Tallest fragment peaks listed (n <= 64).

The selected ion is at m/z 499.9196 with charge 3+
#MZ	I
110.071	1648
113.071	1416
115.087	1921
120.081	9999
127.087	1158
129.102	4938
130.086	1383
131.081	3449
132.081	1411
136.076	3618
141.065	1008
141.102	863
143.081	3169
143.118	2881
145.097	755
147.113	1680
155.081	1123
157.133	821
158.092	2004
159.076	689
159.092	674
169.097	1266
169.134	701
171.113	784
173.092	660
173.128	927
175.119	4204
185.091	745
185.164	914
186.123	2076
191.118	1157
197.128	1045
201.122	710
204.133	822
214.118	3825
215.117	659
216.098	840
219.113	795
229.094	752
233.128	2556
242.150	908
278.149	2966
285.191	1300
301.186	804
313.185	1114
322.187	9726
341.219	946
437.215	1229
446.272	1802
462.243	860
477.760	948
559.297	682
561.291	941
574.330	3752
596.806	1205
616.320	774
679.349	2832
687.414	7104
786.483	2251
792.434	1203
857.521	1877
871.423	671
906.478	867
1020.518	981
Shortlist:
  [Carbamidomethyl]-TFATNNINKDFR (high, 85%)
  another sequence or form (very low, 15%)
Modifications: carbamidomethylation on the N-terminus | Chemical formula: C65H100N20O21 | Precursor mass error: -0.1 ppm | Share of listed intensity explained: 36% | Bonds covered: 10 of 11 | Taxon: Phaeodactylum tricornutum | Residues whose order the peaks leave open: N8-K9
Ion assignments: {"imm(F)": 120.08, "a1": 131.08, "y1-NH3": 158.09, "b1": 159.08, "y1": 175.12, "y3 2+": 219.11, "a2": 278.15, "y2": 322.19, "y3": 437.22, "y9 2+": 561.29, "y10 2+": 596.81, "y5": 679.35, "y6": 792.43, "y7": 906.48, "y8": 1020.52}

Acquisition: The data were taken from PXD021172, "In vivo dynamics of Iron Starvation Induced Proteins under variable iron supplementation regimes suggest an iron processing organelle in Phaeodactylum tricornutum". The origin of the sample is Phaeodactylum tricornutum. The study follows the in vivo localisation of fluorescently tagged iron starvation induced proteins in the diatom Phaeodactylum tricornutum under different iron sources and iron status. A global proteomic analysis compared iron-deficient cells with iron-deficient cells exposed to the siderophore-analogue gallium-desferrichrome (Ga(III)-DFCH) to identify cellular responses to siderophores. The sample: material: cells. The enzyme used for digestion was trypsin. What were the spectra measured on? Q Exactive Plus.